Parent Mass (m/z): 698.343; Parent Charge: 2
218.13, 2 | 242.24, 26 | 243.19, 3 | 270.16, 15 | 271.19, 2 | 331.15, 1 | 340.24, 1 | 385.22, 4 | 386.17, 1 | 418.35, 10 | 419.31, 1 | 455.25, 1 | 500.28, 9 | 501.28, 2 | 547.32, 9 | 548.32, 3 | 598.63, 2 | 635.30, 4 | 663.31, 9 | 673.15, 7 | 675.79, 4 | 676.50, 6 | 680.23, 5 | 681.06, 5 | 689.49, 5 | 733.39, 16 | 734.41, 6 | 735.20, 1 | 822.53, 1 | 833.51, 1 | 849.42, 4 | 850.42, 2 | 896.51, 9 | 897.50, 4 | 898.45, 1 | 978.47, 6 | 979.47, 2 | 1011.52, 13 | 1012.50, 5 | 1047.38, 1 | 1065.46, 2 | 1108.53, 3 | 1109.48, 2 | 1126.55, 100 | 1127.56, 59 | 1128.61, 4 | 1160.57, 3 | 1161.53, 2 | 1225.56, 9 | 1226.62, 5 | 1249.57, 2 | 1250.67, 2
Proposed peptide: (+57.02)-IVDDYWESLAK
Posterior probability: 0.75
Labelled peaks: 242.24 (a2) | 270.16 (b2) | 385.22 (b3) | 386.17 (b3 iso1) | 418.35 (y4) | 419.31 (y4 iso1) | 500.28 (b4) | 501.28 (b4 iso1) | 547.32 (y5) | 548.32 (y5 iso1) | 635.30 (a5) | 663.31 (b5) | 689.49 (prec-18(2+)) | 733.39 (y6) | 734.41 (y6 iso1) | 849.42 (b6) | 850.42 (b6 iso1) | 896.51 (y7) | 897.50 (y7 iso1) | 978.47 (b7) | 979.47 (b7 iso1) | 1011.52 (y8) | 1012.50 (y8 iso1) | 1065.46 (b8) | 1108.53 (y9-18) | 1126.55 (y9) | 1127.56 (y9 iso1) | 1160.57 (b9-18) | 1161.53 (b9-18 iso1) | 1225.56 (y10) | 1226.62 (y10 iso1) | 1249.57 (b10) | 1250.67 (b10 iso1)

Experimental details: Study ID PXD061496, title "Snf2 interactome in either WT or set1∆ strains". Species: Saccharomyces cerevisiae. Experimental condition: material: Snf2-GFP affinity purification; extract: GFP nanobody pull-down, in-gel trypsin digest. For digestion, trypsin was used. The spectra were recorded on Orbitrap Fusion. Low-resolution MS/MS; allow 0.5 m/z on fragment masses.